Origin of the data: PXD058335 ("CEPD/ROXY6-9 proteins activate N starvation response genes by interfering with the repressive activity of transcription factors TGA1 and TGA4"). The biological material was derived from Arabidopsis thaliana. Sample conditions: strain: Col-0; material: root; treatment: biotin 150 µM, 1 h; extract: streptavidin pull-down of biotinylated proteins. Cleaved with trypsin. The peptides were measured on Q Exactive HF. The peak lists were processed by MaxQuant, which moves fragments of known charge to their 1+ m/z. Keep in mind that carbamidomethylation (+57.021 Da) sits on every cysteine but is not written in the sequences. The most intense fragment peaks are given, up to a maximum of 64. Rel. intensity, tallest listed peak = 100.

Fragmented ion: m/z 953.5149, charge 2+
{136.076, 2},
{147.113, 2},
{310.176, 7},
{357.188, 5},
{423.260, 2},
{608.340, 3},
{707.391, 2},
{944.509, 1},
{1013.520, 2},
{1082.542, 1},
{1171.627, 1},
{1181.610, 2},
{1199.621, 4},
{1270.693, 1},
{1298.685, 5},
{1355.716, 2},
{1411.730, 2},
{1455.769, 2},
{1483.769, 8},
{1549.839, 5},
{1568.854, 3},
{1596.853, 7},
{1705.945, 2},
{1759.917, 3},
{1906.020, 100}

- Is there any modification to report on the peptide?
  Nope.

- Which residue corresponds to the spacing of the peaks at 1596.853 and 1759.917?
  The spacing of 163.064 matches tyrosine (Y), whose residue mass is 163.063.

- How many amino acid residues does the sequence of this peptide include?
  17 residues long.

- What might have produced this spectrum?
  AERPPWYLSVVGGALYK (confidence 99%)

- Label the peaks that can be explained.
  - 136.076: Y immonium
- 147.113: y1
- 310.176: y2
- 357.188: b3
- 423.260: y3
- 608.340: y6
- 944.509: prec-H2O++
- 1013.520: b8
- 1082.542: b9-H2O
- 1171.627: a10
- 1181.610: b10-H2O
- 1199.621: b10
- 1270.693: a11
- 1298.685: b11
- 1355.716: b12
- 1455.769: a14
- 1483.769: b14
- 1549.839: y14
- 1568.854: a15
- 1596.853: b15
- 1705.945: y15
- 1759.917: b16
- 1906.020: prec

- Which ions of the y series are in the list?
  y1, y2, y3, y6, y14 and y15.

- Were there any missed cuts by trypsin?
  No missed cleavages.

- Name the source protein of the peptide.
  Acetyl-CoA carboxylase 1 (ACC1, Q38970), residues 548 to 564; it is shared, with other genes numbering 8.

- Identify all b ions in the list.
  b3, b8, b10, b11, b12, b14, b15 and b16.